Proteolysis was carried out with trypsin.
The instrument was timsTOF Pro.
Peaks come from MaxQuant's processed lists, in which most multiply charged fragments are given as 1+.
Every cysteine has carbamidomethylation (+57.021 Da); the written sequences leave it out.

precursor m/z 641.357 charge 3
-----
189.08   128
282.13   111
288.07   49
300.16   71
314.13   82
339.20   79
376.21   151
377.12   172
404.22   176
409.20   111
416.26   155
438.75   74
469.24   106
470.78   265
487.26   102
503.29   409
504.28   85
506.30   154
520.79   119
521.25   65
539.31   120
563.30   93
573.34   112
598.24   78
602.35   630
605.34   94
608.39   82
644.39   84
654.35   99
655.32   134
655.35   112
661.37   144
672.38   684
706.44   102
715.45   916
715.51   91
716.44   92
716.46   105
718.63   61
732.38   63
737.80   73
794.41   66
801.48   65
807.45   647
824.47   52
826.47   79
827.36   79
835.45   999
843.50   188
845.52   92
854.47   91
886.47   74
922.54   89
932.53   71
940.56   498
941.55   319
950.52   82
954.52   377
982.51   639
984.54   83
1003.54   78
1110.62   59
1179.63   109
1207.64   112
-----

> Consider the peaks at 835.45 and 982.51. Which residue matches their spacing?
The difference is 147.06, which corresponds to phenylalanine (F), residue mass 147.07.

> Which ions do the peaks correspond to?
416.26 is y_4, 503.29 is y_5, 602.35 is y_6, 715.45 is y_7, 843.50 is y_8, 940.56 is y_9, 470.78 is y_9++, 661.37 is y_12++, 672.38 is b_6, 835.45 is b_7, 982.51 is b_8, 1207.64 is b_10, 300.16 is y_3-NH3, 826.47 is y_8-NH3, 922.54 is y_9-H2O, 655.35 is b_6-NH3, 807.45 is a_7, 954.52 is a_8, 1179.63 is a_10, 339.20 is int. PQI

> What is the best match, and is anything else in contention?
FRPSIAYFPQIVSVAAR
How sure: 0.99